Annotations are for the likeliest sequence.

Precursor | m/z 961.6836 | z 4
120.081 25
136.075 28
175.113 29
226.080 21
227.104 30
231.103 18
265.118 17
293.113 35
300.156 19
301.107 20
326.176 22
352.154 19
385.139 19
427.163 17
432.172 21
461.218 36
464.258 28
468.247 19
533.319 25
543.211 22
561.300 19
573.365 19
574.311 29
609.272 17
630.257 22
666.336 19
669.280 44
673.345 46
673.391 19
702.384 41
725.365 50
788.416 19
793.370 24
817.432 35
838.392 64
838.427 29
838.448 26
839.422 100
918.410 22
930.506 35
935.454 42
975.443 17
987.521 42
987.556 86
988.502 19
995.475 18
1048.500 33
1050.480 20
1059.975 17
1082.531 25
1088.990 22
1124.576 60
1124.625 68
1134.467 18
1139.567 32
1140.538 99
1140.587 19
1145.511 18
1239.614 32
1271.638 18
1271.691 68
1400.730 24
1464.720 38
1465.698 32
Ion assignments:
m/z 120.081: imm. F
m/z 136.075: imm. Y
m/z 573.365: y5
m/z 817.432: y7
m/z 918.410: b9-NH3
m/z 987.556: y9
m/z 995.475: y17++
m/z 1048.500: b10
m/z 1059.975: y18++
m/z 1124.625: y10
m/z 1145.511: y20++
m/z 1271.691: y11
m/z 1400.730: y12
Leading candidate: SGQNNSVFTLYELTNGEDTEDEEFHGLDEATLLR - 90%
Calculated monoisotopic mass: 3842.7395 Da | Backbone bonds with an ion: 10 of 33 | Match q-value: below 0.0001 | Taxon: Homo sapiens | Observed mass: 3842.705 Da

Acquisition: Source organism: Homo sapiens. The sample was digested using trypsin. Acquisition instrument: TripleTOF 5600.